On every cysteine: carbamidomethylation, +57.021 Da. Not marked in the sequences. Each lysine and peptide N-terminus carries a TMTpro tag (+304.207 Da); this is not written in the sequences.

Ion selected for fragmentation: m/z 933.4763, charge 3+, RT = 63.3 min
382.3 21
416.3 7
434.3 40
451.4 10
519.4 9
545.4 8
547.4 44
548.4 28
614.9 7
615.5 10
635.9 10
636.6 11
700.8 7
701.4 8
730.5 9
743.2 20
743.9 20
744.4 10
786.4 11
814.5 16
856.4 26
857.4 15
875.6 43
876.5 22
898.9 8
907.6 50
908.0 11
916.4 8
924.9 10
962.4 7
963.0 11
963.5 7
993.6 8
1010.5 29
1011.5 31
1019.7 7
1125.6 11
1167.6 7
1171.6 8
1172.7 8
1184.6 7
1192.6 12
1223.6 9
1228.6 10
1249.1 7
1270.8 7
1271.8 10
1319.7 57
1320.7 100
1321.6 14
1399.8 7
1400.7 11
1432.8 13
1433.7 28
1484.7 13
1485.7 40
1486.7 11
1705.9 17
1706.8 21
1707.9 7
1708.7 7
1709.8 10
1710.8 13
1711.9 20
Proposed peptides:
#1 QNSQLPAQVQN(+0.98)GPSQEELEIQR	highly likely, 85%
Modifications: deamidation on N11 | Precursor error: -3.4 ppm | Backbone bonds with an ion: 9 of 21 | From protein: Protein enabled homolog (ENAH, Q8N8S7) | Residues: 123-144 | Observed mass: 2797.407 Da
Ion assignments: 416.3 = y3 | 545.4 = y4 | 916.4 = y7 | 1228.6 = y10 | 614.9 = y10++ | 1400.7 = y12 | 700.8 = y12++ | 814.5 = y14++ | 962.4 = y17++ | 547.4 = b2 | 875.6 = b5 | 1171.6 = b8 | 1270.8 = b9 | 635.9 = b9++ | 786.4 = b12++ | 519.4 = a2 | 876.5 = b5 isotope

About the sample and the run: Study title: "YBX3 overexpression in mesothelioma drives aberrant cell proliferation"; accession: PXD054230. Sample origin: Homo sapiens. Sample details: material: cultured cells; mixed conditions: mesothelioma patient-derived cell lines 7T, 8T, 13T and healthy primary control cells. Protein digestion was performed with trypsin. MS instrument: Orbitrap Fusion Lumos | fragmentation: CID. Fragments were measured at unit resolution, so match them within 0.5 m/z.